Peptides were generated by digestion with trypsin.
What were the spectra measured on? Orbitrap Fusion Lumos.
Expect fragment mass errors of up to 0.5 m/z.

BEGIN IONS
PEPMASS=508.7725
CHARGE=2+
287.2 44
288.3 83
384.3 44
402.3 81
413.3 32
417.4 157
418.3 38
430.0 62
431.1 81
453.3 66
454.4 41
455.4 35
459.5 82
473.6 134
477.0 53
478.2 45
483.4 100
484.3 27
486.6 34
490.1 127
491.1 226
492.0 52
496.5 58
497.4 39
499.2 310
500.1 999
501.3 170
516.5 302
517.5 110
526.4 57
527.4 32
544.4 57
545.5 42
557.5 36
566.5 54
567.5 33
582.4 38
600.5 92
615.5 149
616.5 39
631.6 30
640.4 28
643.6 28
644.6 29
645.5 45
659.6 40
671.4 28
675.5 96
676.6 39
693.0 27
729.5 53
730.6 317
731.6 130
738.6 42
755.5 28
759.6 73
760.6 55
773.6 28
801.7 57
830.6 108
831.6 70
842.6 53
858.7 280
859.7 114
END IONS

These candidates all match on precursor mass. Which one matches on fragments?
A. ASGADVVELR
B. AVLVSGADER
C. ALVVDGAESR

Select A (ASGADVVELR). The counts of b and y ions that match are 15 for A, 4 for B and 3 for C.

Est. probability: 0.99
Peak annotations: 287.2 b4, 288.3 y2, 384.3 b5-H2O, 402.3 b5, 417.4 y3, 418.3 y3 iso1, 473.6 y9++, 483.4 b6-H2O, 484.3 b6-H2O iso1, 500.1 prec-H2O++, 516.5 y4, 517.5 y4 iso1, 582.4 b7-H2O, 600.5 b7, 615.5 y5, 616.5 y5 iso1, 729.5 b8, 730.6 y6, 731.6 y6 iso1, 801.7 y7, 842.6 b9, 858.7 y8, 859.7 y8 iso1